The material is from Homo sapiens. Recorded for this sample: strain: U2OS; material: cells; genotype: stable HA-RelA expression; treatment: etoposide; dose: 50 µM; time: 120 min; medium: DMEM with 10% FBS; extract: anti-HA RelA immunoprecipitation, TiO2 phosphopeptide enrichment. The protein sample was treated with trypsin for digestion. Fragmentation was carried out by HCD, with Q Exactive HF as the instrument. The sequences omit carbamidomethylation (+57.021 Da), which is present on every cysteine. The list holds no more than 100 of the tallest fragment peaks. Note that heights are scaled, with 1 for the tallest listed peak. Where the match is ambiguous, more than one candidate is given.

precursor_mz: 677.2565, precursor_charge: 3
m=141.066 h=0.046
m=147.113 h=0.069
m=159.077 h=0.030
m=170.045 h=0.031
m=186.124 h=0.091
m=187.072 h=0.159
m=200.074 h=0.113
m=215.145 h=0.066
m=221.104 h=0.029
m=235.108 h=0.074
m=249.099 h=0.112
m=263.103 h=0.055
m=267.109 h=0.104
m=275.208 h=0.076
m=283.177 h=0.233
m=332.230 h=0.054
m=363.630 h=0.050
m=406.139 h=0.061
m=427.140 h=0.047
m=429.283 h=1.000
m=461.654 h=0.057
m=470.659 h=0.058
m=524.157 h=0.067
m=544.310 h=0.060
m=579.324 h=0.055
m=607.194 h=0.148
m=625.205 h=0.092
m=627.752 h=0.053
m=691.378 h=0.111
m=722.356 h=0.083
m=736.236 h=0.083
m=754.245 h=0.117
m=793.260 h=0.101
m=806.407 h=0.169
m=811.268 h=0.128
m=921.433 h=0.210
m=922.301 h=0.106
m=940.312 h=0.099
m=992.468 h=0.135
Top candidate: EHCDT[+79.9663]EGEADDFDPGKK 0.99
Modifications: phosphorylation on T5; Calculated mass: 2028.7408 Da; Mass error: +3.4 ppm; Explained intensity: 78%; Backbone bonds with an ion: 11 of 16; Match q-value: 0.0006; Residues the ladder does not order: E1-H2, D4-E8
What each peak is:
147.113	y1
275.208	y2
332.230	y3
429.283	y4
215.145	y4++
544.310	y5
691.378	y6
806.407	y7
921.433	y8
992.468	y9
267.109	b2
427.140	b3
249.099	b2-H2O
524.157	b4-H2O
625.205	b5-H3PO4
754.245	b6-H3PO4
811.268	b7-H3PO4
406.139	b7-H3PO4++
940.312	b8-H3PO4
470.659	b8-H3PO4++
159.077	int(EG-CO)
186.124	int(GK)
187.072	int(EG)
235.108	int(DF-CO)
263.103	int(DF)
283.177	int(PGK)